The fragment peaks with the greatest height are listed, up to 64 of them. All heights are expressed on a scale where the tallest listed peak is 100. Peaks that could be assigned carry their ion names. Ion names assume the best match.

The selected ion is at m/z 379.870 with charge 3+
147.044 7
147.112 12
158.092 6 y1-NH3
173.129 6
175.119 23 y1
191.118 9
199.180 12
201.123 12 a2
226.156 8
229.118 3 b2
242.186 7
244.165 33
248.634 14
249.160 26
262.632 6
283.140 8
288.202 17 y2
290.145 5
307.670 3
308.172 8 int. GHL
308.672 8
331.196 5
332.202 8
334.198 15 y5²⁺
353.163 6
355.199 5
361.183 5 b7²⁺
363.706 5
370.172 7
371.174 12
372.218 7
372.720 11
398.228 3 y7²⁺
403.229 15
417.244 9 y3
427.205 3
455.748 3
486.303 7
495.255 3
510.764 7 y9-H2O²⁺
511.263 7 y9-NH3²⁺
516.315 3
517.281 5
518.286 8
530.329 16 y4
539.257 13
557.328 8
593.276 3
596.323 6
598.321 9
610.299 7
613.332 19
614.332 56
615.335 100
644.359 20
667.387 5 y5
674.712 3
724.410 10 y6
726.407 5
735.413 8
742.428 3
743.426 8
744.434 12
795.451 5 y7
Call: VENAGHLEIR - near certain, 99%
Molecular formula: C48H80N16O16 | Backbone bonds with an ion: 8 of 9 | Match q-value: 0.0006 | Source protein: Transmembrane protein 131 (Tmem131, A0A8I5ZM29) | Protein's organism: Rattus norvegicus | Observed mass: 1136.588 Da

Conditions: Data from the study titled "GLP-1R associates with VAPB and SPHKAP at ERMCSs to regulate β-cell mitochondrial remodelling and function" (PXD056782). Sample species: Rattus norvegicus. The study asks how the activated GLP-1 receptor in pancreatic beta cells links to mitochondrial remodelling. Anti-FLAG co-immunoprecipitates from rat INS-1 832/3 cells stably expressing SNAP/FLAG-tagged human GLP-1R were analysed by label-free LC-MS/MS to define receptor interactors under vehicle versus brief agonist stimulation. Digestion enzyme: trypsin. Fragmentation was carried out by HCD, with Q Exactive as the instrument.